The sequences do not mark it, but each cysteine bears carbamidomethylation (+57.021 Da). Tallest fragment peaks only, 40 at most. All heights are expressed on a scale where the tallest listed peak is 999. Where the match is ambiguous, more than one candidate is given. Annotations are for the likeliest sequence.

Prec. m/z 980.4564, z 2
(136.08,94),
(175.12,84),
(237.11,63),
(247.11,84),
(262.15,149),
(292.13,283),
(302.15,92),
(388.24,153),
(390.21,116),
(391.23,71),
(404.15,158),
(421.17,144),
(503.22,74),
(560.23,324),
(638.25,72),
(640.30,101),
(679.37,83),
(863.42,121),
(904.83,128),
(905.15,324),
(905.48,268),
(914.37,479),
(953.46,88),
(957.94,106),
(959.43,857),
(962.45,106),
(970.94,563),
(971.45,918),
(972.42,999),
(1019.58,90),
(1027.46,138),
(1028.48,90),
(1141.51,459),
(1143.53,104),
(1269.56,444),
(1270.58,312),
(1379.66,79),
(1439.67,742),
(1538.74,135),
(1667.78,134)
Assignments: {"175.12": "y1 +R", "262.15": "y2 +S", "390.21": "y3 +Q", "640.30": "y5 +SY", "914.37": "y7 +CN", "1027.46": "y8 +L", "1141.51": "y9 +N", "1269.56": "y10 +Q", "1439.67": "y12 +GL", "1538.74": "y13 +V", "1667.78": "y14 +E", "292.13": "b2 +QY", "421.17": "b3 +E", "404.15": "b3-NH3", "560.23": "b5-NH3", "970.94": "precursor-H2O^2", "136.08": "imm. Y", "971.45": "precursor-H2O^2 M+1"}
First choice: QYEVGLQNLCNSYQSR as its M+1 isotope
Certainty: fairly confident
Not ruled out: none
Modified residues: only the fixed ones
Molecular formula: C82H127N25O29S
Monoisotopic mass: 1957.8952 Da
Bond coverage: 11 of 15
Protein's organism: Homo sapiens
Neutral mass: 1958.898 Da (M+1 peak)
Order not shown by the fragments: Q1-Y2, G5-L6, C10-N11, S12-Y13

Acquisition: Biological source: Homo sapiens. Experimental condition: strain: U2OS; treatment: untreated; time: 0 h; extract: His10-SUMO-2 conjugate purification (denaturing). Proteolysis: trypsin. Peptide fragmentation: HCD.